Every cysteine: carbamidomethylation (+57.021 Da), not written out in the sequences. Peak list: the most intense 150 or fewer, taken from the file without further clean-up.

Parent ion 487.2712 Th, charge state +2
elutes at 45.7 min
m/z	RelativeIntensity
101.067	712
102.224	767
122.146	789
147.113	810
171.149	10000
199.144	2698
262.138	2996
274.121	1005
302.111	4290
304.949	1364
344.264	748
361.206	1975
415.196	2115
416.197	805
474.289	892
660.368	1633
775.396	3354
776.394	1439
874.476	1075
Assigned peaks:
- 147.113: y1
- 262.138: y2
- 361.206: y3
- 474.289: y4
- 660.368: y5
- 775.396: y6
- 199.144: b2
- 171.149: a2
- 302.111: int(DW)
- 415.196: int(DWL)
- 416.197: int(DWL)+i
- 776.394: y6+i
Candidate: VVDWLVDK
Match probability: 0.99
Not ruled out: none in contention
Molecular formula: C46H72N10O13; Calculated mass: 972.5280 Da; Mass error: -0.2 ppm; Protein: Chaperone protein DnaK (dnaK, P9WMJ9); Position in protein: 208-215; Species: Mycobacterium tuberculosis; Observed mass: 972.528 Da; Stretches of unproven order: none

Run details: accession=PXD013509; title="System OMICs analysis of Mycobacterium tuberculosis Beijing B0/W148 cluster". Organism of origin: Mycobacterium tuberculosis. Recorded for this sample: material: cells; medium: Middlebrook 7H9 with OADC; extract: whole-cell lysate, in-gel trypsin digest. For digestion, trypsin was used. Acquisition instrument: Q Exactive.